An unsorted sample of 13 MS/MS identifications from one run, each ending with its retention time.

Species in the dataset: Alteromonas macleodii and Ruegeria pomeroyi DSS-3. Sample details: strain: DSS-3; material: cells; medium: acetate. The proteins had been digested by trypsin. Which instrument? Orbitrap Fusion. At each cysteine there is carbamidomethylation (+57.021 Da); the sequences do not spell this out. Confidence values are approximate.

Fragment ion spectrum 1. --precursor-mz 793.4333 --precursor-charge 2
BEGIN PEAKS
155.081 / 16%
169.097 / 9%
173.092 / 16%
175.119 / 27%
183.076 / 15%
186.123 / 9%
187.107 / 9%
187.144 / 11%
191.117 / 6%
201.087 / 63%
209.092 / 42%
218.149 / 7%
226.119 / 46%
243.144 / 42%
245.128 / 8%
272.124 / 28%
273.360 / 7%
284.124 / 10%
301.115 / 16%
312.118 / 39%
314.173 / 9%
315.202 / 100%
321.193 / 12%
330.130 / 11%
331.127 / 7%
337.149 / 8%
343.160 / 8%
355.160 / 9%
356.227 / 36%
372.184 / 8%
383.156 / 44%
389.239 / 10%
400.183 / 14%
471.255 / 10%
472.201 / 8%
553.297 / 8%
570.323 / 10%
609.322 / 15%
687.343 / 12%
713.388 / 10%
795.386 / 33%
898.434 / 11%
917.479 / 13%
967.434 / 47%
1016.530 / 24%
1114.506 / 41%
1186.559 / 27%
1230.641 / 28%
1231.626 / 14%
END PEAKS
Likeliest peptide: NKIDVVMGEATIPAK, high, 99%
Marked peaks: 315.202 = y3; 226.119 = b2-NH3; 243.144 = b2; 356.227 = b3; 1230.641 = y12; 917.479 = y9; 570.323 = b5; 471.255 = b4; 314.173 = internal-DVV; 553.297 = b5-NH3; 218.149 = y2
Recorded at 79.0 min

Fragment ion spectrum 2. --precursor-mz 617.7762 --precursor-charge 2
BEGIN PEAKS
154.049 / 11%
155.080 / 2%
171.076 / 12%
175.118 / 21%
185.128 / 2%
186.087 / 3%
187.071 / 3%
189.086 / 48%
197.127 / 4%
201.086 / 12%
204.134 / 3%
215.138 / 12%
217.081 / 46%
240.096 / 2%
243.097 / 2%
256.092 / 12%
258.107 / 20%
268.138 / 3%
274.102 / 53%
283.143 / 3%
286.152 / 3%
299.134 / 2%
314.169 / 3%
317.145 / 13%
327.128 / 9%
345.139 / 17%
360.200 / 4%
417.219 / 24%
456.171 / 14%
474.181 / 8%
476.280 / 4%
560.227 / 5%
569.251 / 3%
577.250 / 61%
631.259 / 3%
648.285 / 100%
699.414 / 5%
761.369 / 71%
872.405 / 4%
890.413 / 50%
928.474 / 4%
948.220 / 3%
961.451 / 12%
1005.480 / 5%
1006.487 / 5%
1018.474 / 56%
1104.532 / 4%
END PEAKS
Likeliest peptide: SEGAELACGGQR, high, 99%
Marked peaks: 648.285 = y6; 761.369 = y7; 577.250 = y5; 1018.474 = y10; 274.102 = b3; 890.413 = y8; 189.086 = a2; 217.081 = b2; 417.219 = y4; 175.118 = y1; 258.107 = internal-EGA; 345.139 = b4; 456.171 = b5-H2O; 317.145 = a4; 961.451 = y9; 201.086 = internal-AE; 256.092 = b3-H2O; 327.128 = b4-H2O; 474.181 = b5; 560.227 = y5-NH3; 360.200 = y3; 872.405 = y8-H2O; 631.259 = y6-NH3; 286.152 = y2-NH3; 569.251 = b6-H2O; 314.169 = internal-AEL; 187.071 = internal-EG; 186.087 = internal-GQ; 240.096 = internal-EGA-H2O; 185.128 = internal-LA
Recorded at 40.3 min

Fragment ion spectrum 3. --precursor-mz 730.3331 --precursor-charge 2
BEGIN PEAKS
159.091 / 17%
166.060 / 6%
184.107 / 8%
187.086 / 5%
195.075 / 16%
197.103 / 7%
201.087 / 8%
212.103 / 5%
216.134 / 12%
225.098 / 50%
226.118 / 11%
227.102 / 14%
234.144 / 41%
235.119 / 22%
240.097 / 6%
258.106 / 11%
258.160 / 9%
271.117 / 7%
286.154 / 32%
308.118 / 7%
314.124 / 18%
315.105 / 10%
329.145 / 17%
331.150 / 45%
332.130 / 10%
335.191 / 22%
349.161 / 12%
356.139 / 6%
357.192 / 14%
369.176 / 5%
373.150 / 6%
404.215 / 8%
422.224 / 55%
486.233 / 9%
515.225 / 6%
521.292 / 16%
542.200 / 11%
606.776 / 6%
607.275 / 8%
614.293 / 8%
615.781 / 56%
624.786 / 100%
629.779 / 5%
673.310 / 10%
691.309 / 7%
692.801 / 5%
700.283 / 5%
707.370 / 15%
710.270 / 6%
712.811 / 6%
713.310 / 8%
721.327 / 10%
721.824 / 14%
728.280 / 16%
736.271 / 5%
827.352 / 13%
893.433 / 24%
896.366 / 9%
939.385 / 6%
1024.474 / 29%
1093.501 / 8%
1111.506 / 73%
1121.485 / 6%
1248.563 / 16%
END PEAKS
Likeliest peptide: NPHSMGEWVSTSK, high, 99%
Marked peaks: 624.786 = y11++; 1111.506 = y10; 615.781 = y11-H2O++; 422.224 = y4; 225.098 = internal-HS; 331.150 = b3-H2O; 234.144 = y2; 286.154 = internal-WV; 1024.474 = y9; 893.433 = y8; 235.119 = internal-PH; 335.191 = y3; 159.091 = imm W; 521.292 = y5; 195.075 = b2-NH3; 1248.563 = y11; 707.370 = y6; 721.824 = parent-NH3++; 349.161 = b3; 216.134 = y2-H2O; 721.327 = parent-H2O++; 673.310 = y12++; 258.160 = internal-WV-CO; 184.107 = a2; 404.215 = y4-H2O; 1093.501 = y10-H2O; 197.103 = internal-HS-CO; 373.150 = internal-GEW; 356.139 = internal-HSM; 736.271 = b7-NH3; 212.103 = b2
Recorded at 60.9 min

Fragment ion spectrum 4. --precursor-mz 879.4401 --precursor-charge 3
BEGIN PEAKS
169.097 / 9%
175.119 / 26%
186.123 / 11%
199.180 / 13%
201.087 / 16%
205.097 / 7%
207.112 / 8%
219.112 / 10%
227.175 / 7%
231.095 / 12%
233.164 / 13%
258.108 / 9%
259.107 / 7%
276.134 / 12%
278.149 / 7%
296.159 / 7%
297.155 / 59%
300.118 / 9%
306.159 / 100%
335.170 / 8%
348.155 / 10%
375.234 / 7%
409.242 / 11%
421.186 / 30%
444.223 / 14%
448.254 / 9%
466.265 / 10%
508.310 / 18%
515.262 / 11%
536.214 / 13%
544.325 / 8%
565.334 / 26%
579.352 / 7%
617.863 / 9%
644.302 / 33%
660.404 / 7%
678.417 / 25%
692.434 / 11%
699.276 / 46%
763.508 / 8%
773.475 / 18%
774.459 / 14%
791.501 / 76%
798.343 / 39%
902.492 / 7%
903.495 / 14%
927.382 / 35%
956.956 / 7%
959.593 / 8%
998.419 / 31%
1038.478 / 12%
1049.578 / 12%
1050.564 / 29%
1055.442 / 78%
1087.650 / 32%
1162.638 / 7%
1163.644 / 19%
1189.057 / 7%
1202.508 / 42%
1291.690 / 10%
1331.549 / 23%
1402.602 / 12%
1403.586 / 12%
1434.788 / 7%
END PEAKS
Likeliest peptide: LIGPPTLVPAQFAEFGAEVYDDMR, high, 99%
Marked peaks: 306.159 = y2; 1055.442 = y9; 791.501 = b8; 297.155 = internal-PAQ; 699.276 = y5; 1202.508 = y10; 798.343 = y6; 927.382 = y7; 644.302 = internal-PAQFAE; 1087.650 = b11; 998.419 = y8; 421.186 = y3; 175.119 = y1; 1331.549 = y11; 508.310 = internal-PPTLV; 201.087 = internal-AE; 444.223 = internal-PAQF; 536.214 = y4; 199.180 = a2; 1402.602 = y12; 276.134 = internal-QF; 515.262 = internal-PAQFA; 409.242 = internal-PPTL; 692.434 = b7; 219.112 = internal-FA; 348.155 = internal-FAE; 169.097 = internal-PA; 258.108 = internal-GAE; 959.593 = b10; 763.508 = a8; 205.097 = internal-FG; 296.159 = internal-PPT; 278.149 = internal-PPT-H2O; 579.352 = b6; 1434.788 = b14; 227.175 = b2
Recorded at 145.1 min

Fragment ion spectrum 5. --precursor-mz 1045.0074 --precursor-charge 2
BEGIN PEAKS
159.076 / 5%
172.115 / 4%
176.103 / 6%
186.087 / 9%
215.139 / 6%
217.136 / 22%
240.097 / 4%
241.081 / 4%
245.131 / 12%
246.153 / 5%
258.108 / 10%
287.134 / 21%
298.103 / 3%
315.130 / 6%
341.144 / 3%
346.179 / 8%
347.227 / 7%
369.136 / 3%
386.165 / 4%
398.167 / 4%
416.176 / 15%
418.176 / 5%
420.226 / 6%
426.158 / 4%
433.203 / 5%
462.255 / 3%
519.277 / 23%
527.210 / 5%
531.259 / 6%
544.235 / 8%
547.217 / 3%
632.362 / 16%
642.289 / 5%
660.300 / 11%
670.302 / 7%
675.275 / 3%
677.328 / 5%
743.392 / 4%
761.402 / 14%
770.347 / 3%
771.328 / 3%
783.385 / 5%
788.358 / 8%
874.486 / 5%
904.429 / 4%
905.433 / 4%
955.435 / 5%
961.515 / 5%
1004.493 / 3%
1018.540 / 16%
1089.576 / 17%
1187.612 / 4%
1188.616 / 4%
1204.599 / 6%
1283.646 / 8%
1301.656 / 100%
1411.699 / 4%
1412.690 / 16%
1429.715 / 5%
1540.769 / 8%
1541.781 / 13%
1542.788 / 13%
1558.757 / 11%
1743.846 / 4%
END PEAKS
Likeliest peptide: MITGQEQPDAGSIEIGDTVK, high, 99%
Marked peaks: 1301.656 = y13; 519.277 = y5; 217.136 = a2; 287.134 = internal-TGQ; 1089.576 = y11; 1412.690 = y14-NH3; 632.362 = y6; 1018.540 = y10; 416.176 = internal-TGQE; 761.402 = y7; 245.131 = b2; 1558.757 = y15; 660.300 = b6; 258.108 = internal-QE; 186.087 = internal-GQ; 1283.646 = y13-H2O; 346.179 = b3; 788.358 = b7; 347.227 = y3; 531.259 = b5; 1204.599 = y12; 315.130 = internal-GQE; 215.139 = internal-IT; 961.515 = y9; 874.486 = y8; 159.076 = internal-TG; 1429.715 = y14; 642.289 = b6-H2O; 386.165 = internal-QEQ; 1743.846 = y17; 240.097 = internal-QE-H2O; 1411.699 = y14-H2O; 743.392 = y7-H2O; 341.144 = internal-QPD; 462.255 = y4; 771.328 = b7-NH3; 770.347 = b7-H2O
Recorded at 82.1 min

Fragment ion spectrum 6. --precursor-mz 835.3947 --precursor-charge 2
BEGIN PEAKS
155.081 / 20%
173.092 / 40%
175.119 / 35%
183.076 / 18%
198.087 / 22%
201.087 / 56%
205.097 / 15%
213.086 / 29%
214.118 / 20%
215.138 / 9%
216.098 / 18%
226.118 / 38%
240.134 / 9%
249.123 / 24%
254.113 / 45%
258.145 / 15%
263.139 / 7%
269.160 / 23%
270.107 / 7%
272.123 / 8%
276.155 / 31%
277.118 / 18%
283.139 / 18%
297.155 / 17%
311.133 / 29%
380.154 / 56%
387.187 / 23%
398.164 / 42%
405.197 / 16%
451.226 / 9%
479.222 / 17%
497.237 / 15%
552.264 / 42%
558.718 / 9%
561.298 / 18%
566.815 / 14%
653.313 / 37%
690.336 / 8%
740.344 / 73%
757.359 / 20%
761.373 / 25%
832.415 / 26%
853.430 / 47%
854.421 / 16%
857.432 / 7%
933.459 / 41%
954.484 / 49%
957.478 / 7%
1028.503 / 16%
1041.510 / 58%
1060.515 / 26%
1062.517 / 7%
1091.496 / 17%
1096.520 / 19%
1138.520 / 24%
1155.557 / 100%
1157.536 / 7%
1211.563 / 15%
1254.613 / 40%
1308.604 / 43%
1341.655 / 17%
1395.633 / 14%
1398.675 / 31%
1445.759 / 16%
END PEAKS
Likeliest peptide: EAAGSVNSTLSTFEEK, high, 99%
Marked peaks: 1155.557 = y10; 740.344 = y6; 1041.510 = y9; 201.087 = b2; 954.484 = y8; 853.430 = y7; 254.113 = b3-H2O; 398.164 = b5-H2O; 552.264 = y4; 173.092 = a2; 1254.613 = y11; 653.313 = y5; 1398.675 = y13; 276.155 = y2; 311.133 = b4-H2O; 249.123 = internal-TF; 1138.520 = y10-NH3; 387.187 = y3-H2O; 198.087 = internal-AGS-H2O; 214.118 = internal-VN; 216.098 = internal-AGS; 183.076 = b2-H2O; 277.118 = internal-FE; 1341.655 = y12; 405.197 = y3; 258.145 = y2-H2O; 497.237 = b6-H2O; 215.138 = internal-TL; 272.123 = b3
Recorded at 83.2 min

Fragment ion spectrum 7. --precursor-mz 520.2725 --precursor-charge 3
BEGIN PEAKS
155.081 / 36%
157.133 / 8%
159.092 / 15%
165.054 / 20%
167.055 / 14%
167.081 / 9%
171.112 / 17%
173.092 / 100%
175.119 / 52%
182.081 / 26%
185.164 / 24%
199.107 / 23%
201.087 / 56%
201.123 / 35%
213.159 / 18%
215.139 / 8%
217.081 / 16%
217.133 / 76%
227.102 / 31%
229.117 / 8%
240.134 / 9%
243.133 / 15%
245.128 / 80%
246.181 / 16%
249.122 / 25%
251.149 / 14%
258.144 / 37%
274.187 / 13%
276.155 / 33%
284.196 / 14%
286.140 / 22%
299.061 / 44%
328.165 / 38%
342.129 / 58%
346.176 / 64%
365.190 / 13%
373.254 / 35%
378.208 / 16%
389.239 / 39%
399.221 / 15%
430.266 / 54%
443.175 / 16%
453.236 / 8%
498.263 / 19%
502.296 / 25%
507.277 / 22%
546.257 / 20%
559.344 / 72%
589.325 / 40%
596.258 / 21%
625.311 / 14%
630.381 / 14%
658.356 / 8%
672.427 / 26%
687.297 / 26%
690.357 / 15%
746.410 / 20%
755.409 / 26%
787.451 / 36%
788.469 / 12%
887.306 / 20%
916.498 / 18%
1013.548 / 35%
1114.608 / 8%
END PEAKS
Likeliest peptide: AEPFTPEDLGLIEK, high, 99%
Marked peaks: 173.092 = a2; 559.344 = y5; 346.176 = internal-PFT; 342.129 = internal-PED; 201.087 = b2; 389.239 = y3; 328.165 = internal-PFT-H2O; 258.144 = y2-H2O; 787.451 = y7; 1013.548 = y9; 276.155 = y2; 672.427 = y6; 687.297 = internal-PFTPED; 507.277 = y9++; 286.140 = internal-DLG; 546.257 = b5; 916.498 = y8; 443.175 = internal-TPED; 399.221 = internal-DLGL; 284.196 = internal-LGL
Recorded at 108.4 min

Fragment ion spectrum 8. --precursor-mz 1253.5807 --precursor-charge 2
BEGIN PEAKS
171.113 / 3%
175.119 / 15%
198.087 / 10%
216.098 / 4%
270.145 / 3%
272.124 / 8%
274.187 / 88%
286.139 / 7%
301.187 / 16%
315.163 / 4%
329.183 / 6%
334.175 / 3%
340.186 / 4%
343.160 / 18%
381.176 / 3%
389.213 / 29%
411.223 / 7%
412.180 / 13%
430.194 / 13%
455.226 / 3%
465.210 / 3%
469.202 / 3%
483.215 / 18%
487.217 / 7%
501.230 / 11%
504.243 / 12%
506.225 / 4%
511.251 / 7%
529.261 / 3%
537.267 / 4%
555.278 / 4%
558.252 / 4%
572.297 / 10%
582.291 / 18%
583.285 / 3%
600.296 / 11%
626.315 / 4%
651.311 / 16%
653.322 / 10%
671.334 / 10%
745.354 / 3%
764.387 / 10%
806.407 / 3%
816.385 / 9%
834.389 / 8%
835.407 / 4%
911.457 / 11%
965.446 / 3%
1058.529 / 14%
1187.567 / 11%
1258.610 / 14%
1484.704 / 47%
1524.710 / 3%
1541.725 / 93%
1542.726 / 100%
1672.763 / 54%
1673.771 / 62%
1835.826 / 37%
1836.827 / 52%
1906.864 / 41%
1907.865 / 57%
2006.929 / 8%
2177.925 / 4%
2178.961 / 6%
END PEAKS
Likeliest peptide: ASGIGDVAYMGPEAEFFLFDDVR, high, 99%
Marked peaks: 1542.726 = y13 13C; 1541.725 = y13; 274.187 = y2; 1673.771 = y14 13C; 1907.865 = y16 13C; 1672.763 = y14; 1836.827 = y15 13C; 1484.704 = y12; 1906.864 = y16; 1835.826 = y15; 389.213 = y3; 483.215 = b6-H2O; 582.291 = b7-H2O; 343.160 = internal-GIGD; 651.311 = y5; 301.187 = a4; 175.119 = y1; 1258.610 = y10; 1058.529 = y8; 504.243 = y4; 501.230 = b6; 1187.567 = y9; 911.457 = y7; 600.296 = b7; 198.087 = b3-H2O; 764.387 = y6; 671.334 = b8; 653.322 = b8-H2O; 816.385 = b9-H2O; 272.124 = internal-GDV; 834.389 = b9; 286.139 = internal-IGD; 487.217 = y4-NH3; 329.183 = b4; 537.267 = internal-EFFL; 315.163 = internal-SGIG; 216.098 = b3; 171.113 = internal-GI; 1524.710 = y13-NH3; 806.407 = a9; 965.446 = b10; 334.175 = internal-VAY
Recorded at 140.9 min

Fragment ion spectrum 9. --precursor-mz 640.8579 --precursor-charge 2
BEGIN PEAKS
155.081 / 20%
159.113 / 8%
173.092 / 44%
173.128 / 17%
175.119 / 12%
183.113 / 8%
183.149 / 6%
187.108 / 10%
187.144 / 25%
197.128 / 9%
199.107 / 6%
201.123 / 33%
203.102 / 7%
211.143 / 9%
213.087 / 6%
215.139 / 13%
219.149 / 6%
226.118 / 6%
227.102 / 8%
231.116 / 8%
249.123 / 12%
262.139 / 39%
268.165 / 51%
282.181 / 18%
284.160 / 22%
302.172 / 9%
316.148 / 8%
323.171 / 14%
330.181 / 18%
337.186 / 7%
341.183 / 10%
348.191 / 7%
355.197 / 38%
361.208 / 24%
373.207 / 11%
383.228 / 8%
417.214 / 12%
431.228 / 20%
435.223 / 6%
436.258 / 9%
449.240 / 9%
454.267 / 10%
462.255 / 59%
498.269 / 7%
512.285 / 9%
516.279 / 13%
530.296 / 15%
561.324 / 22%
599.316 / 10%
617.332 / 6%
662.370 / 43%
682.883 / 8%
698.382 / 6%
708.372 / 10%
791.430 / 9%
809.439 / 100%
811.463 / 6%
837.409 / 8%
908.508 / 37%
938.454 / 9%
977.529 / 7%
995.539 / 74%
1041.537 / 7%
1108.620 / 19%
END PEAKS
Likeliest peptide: ATLSVFTVTVDK, high, 99%
Marked peaks: 809.439 = y7; 995.539 = y9; 462.255 = y4; 268.165 = b3-H2O; 173.092 = b2; 662.370 = y6; 262.139 = y2; 355.197 = b4-H2O; 908.508 = y8; 201.123 = internal-LS; 187.144 = internal-TL-CO; 361.208 = y3; 284.160 = internal-TLS-H2O; 561.324 = y5; 155.081 = b2-H2O; 1108.620 = y10; 330.181 = internal-VFT-H2O; 173.128 = internal-LS-CO; 215.139 = internal-TL; 249.123 = internal-FT; 373.207 = b4; 454.267 = b5-H2O; 187.108 = internal-SV; 302.172 = internal-TLS; 449.240 = internal-FTVT; 197.128 = internal-TL-H2O; 791.430 = y7-H2O; 159.113 = internal-SV-CO; 316.148 = internal-TVD; 183.113 = internal-LS-H2O; 348.191 = internal-VFT; 498.269 = y9++; 977.529 = y9-H2O; 435.223 = internal-SVFT
Recorded at 98.9 min

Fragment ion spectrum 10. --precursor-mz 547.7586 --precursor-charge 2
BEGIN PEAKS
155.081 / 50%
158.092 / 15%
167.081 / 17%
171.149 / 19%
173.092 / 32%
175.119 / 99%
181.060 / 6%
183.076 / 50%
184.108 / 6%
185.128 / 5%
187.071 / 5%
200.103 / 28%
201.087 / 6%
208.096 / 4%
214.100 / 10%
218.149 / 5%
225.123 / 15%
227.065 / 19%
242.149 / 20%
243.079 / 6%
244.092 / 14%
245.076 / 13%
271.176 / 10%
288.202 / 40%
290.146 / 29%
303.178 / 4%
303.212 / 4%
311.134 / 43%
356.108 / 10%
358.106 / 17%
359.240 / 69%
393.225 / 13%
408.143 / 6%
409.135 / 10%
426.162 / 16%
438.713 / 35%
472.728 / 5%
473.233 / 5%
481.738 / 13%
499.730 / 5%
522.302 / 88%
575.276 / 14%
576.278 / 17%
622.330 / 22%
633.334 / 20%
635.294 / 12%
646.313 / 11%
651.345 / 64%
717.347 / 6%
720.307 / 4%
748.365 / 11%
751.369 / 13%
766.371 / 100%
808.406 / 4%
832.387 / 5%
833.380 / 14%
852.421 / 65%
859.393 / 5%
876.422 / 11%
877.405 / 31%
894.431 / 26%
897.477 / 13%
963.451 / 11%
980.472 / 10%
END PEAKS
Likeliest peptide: EAQDEYALR, high, 99%
Marked peaks: 766.371 = y6; 175.119 = y1; 522.302 = y4; 359.240 = y3; 651.345 = y5; 183.076 = b2-H2O; 311.134 = b3-H2O; 288.202 = y2; 438.713 = y7-H2O++; 173.092 = a2; 877.405 = y7-NH3; 200.103 = internal-AQ; 894.431 = y7; 633.334 = y5-H2O; 227.065 = internal-DE-H2O; 426.162 = b4-H2O; 158.092 = y1-NH3; 244.092 = internal-QD; 245.076 = internal-DE; 876.422 = y7-H2O; 748.365 = y6-H2O; 271.176 = y2-NH3; 201.087 = b2; 185.128 = internal-AL
Recorded at 51.3 min

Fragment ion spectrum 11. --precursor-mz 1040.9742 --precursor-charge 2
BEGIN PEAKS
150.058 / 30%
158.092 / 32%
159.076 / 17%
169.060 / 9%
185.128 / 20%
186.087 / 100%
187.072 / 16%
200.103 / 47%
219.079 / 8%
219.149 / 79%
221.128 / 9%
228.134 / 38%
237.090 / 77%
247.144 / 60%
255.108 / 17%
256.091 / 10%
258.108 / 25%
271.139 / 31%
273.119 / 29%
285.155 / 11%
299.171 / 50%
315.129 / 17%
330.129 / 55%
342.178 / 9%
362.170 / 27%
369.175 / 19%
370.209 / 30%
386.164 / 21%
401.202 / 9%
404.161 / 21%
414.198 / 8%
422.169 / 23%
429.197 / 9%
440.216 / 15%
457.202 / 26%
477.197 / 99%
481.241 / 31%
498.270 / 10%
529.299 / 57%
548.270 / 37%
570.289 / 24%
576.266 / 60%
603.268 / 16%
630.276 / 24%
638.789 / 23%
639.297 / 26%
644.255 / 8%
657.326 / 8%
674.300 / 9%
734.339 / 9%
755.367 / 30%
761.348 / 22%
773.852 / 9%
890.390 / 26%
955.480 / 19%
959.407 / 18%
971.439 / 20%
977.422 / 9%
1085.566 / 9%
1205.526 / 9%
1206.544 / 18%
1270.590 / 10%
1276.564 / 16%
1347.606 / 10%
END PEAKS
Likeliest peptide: FVDDVGQESIDAAQAINASM, high, 99%
Marked peaks: 477.197 = b4; 219.149 = a2; 237.090 = y2; 247.144 = b2; 576.266 = b5; 330.129 = internal-VDD; 299.171 = internal-AIN; 548.270 = a5; 271.139 = internal-AAQ; 150.058 = y1; 370.209 = internal-AINA; 273.119 = internal-NAS; 362.170 = b3; 890.390 = b8; 258.108 = internal-DAA; 422.169 = y4; 761.348 = b7; 386.164 = internal-DAAQ; 404.161 = y4-H2O; 959.407 = b9-H2O; 315.129 = internal-GQE; 255.108 = internal-NAS-H2O; 1276.564 = b12; 285.155 = internal-VGQ; 1347.606 = b13; 342.178 = internal-AAQA; 1205.526 = b11; 977.422 = b9; 429.197 = internal-VDDV; 219.079 = y2-H2O; 414.198 = internal-VGQE
Recorded at 116.4 min

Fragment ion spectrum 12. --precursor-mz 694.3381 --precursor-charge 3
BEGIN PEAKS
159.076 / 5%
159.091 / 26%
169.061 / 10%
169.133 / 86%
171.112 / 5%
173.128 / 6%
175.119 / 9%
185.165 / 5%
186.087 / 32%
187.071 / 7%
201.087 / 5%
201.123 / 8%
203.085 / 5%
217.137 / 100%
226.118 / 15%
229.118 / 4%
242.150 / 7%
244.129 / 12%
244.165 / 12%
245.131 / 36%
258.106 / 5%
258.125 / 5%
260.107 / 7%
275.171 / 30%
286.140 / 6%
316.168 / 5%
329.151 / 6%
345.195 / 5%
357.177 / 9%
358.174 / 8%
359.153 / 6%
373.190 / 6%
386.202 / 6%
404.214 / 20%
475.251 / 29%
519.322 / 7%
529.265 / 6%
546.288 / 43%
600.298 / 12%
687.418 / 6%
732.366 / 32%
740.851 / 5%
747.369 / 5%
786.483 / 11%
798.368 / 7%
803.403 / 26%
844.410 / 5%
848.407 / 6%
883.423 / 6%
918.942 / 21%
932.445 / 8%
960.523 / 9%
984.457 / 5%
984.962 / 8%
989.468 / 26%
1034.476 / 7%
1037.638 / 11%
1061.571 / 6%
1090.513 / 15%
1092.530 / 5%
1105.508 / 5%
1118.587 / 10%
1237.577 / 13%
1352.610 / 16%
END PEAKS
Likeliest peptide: IMAGLDKDFTGEAWAAEGAK, high, 99%
Marked peaks: 217.137 = a2; 546.288 = y6; 245.131 = b2; 732.366 = y7; 275.171 = y3; 475.251 = y5; 159.091 = imm W; 803.403 = y8; 989.468 = y10; 918.942 = y18++; 404.214 = y4; 1352.610 = y13; 1090.513 = y11; 1237.577 = y12; 244.129 = internal-DK; 169.061 = internal-GE-H2O; 357.177 = internal-AGLD; 201.123 = y2-NH3; 358.174 = y7-NH3++; 984.962 = y19++ 13C; 932.445 = y9; 798.368 = y15++; 187.071 = internal-GE; 260.107 = internal-MAG; 242.150 = internal-AGL; 883.423 = y17++; 386.202 = y4-H2O; 529.265 = y6-NH3; 286.140 = internal-GLD; 359.153 = internal-DKD; 373.190 = b4; 159.076 = internal-TG; 203.085 = internal-MA; 345.195 = a4; 201.087 = internal-EA; 984.457 = y19++; 740.851 = y14++; 258.125 = internal-AW; 171.112 = internal-GL; 1092.530 = b10; 258.106 = internal-GEA; 316.168 = b3; 229.118 = internal-LD
Recorded at 100.0 min

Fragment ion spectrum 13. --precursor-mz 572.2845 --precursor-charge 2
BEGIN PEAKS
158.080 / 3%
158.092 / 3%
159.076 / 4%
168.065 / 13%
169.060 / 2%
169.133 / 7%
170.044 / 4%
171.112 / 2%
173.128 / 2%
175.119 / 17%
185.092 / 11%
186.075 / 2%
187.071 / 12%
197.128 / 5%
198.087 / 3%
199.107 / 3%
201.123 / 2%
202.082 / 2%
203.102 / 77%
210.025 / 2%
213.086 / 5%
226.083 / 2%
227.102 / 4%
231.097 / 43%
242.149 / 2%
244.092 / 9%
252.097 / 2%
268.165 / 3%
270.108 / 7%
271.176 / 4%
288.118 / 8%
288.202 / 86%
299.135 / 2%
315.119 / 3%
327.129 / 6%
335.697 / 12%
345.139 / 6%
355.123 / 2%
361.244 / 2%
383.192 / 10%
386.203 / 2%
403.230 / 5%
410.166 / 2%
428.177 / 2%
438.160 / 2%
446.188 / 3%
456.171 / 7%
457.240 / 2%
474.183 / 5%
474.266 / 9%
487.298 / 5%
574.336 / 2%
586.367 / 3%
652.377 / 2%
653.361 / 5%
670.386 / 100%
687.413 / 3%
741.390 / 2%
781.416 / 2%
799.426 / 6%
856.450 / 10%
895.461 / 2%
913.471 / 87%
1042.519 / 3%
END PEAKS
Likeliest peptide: TEGGEPVADLR, high, 99%
Marked peaks: 670.386 = y6; 913.471 = y9; 288.202 = y2; 203.102 = a2; 231.097 = b2; 175.119 = y1; 335.697 = y6++; 187.071 = internal-EG; 383.192 = internal-GEPV; 856.450 = y8; 474.266 = y4; 244.092 = internal-EGG; 288.118 = b3; 270.108 = b3-H2O; 456.171 = b5-H2O; 169.133 = internal-PV-CO; 327.129 = b4-H2O; 799.426 = y7; 345.139 = b4; 213.086 = b2-H2O; 403.230 = y3; 197.128 = internal-PV; 653.361 = y6-NH3; 474.183 = b5; 159.076 = internal-EG-CO; 271.176 = y2-NH3; 227.102 = internal-EP; 268.165 = internal-PVA; 158.092 = y1-NH3; 199.107 = internal-EP-CO; 446.188 = a5; 1042.519 = y10; 226.083 = internal-EGG-H2O; 781.416 = y7-H2O; 895.461 = y9-H2O; 457.240 = y9++; 169.060 = internal-EG-H2O; 171.112 = internal-VA; 386.203 = y3-NH3; 652.377 = y6-H2O
Recorded at 55.7 min